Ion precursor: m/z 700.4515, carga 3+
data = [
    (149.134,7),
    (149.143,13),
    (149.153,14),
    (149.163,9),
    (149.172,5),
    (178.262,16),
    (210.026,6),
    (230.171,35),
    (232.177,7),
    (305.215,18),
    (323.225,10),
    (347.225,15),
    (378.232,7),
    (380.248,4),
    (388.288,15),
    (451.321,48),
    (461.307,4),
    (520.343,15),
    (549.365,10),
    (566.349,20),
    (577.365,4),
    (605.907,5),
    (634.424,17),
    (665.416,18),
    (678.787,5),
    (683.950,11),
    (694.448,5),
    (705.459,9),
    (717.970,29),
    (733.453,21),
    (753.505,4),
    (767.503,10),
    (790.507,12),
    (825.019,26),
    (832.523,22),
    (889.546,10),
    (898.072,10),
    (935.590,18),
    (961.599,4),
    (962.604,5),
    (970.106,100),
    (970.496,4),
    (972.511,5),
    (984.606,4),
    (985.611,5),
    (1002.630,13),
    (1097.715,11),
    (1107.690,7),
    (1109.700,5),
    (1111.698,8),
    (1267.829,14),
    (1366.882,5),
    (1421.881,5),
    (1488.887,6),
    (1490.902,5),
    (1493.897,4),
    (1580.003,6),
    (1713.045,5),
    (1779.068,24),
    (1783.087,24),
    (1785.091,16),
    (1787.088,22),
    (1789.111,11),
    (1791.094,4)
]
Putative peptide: SK(tmtpro)GGVVGIK(tmtpro)VDK(tmtpro), firm, 99%
Mods: a TMTpro tag on K2, a TMTpro tag on K9 and a TMTpro tag on K12; Molecular formula: C76[13C]21H170N18[15N]6O25; Calculated monoisotopic mass: 2098.3296 Da; Precursor error: +1.5 ppm; Share of listed intensity explained: 41%; Neutral mass: 2098.333 Da; Order not fixed by the main ion series: S1-K2, G4-V5
Matched peaks: 305.22 = intact tag, 451.32 = y1, 520.34 = b2, 549.37 = y4^2+, 566.35 = y2, 577.37 = b3, 605.91 = y5^2+, 665.42 = y3, 683.95 = y7^2+, 694.45 = p-H2O^3+, 705.46 = a5, 717.97 = b9^2+, 733.45 = b5, 767.50 = b10^2+, 790.51 = y10^2+, 825.02 = b11^2+, 832.52 = b6, 889.55 = b7, 985.61 = b8-NH3, 1002.63 = b8, 1097.72 = y4, 1267.83 = y6, 1580.00 = y10

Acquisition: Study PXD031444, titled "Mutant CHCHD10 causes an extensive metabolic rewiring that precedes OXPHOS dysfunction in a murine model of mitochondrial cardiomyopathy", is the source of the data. The sample derives from Mus musculus. Sample conditions: material: heart. Protease for the digest: trypsin. These are HCD spectra acquired on Orbitrap Fusion Lumos.